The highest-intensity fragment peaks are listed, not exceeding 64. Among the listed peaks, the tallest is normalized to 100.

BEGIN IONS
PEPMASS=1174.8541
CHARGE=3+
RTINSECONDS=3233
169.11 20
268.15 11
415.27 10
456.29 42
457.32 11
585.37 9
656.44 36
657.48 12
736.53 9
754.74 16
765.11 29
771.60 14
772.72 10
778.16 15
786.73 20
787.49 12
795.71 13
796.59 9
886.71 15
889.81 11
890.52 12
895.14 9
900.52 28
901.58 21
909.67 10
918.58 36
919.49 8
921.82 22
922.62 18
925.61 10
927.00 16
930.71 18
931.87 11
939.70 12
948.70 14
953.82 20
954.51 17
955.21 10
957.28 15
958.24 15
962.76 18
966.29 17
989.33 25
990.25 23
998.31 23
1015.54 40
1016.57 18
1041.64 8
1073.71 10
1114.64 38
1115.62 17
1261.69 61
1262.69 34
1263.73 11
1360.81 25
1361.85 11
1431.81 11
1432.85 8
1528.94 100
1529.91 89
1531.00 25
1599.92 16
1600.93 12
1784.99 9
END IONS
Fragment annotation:
| m/z | ion |
|---|---|
| 456.29 | y4+ |
| 585.37 | y5+ +E |
| 656.44 | y6+ +A |
| 771.60 | y7+ +D |
| 900.52 | y8+ +E |
| 1015.54 | y9+ +D |
| 1114.64 | y10+ +V |
| 1261.69 | y11+ +F |
| 1360.81 | y12+ +V |
| 1431.81 | y13+ +A |
| 1528.94 | y14+ +P |
| 765.11 | y14++ |
| 1599.92 | y15+ +A |
| 1784.99 | y18+ +GGA |
| 927.00 | b18++ |
| 962.76 | b19++ +A |
| 998.31 | b20++ +A |
| 169.11 | b2-NH3+ |
| 457.32 | y4+ isotope |
| 657.48 | y6+ isotope |
| 901.58 | y8+ isotope |
| 1016.57 | y9+ isotope |
| 1115.62 | y10+ isotope |
| 1262.69 | y11+ isotope |
| 1361.85 | y12+ isotope |
| 1432.85 | y13+ isotope |
| 1529.91 | y14+ isotope |
| 1600.93 | y15+ isotope |
Candidates, best first:
1. QGTGYM[+15.9949]VGHHTMSSTM[+15.9949]GGAAPAVFVDEDAEPSPR | possible, 50%
2. QGTGYM[+15.9949]VGHHTM[+15.9949]SSTMGGAAPAVFVDEDAEPSPR | unlikely, 35%
3. QGTGYMVGHHTM[+15.9949]SSTM[+15.9949]GGAAPAVFVDEDAEPSPR | unlikely, 5%

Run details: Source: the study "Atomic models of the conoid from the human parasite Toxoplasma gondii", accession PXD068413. Material from Toxoplasma gondii was analysed. The peptides come from proteins digested with trypsin. Spectra were acquired on Orbitrap Eclipse. Fragment tolerance: 0.5 m/z.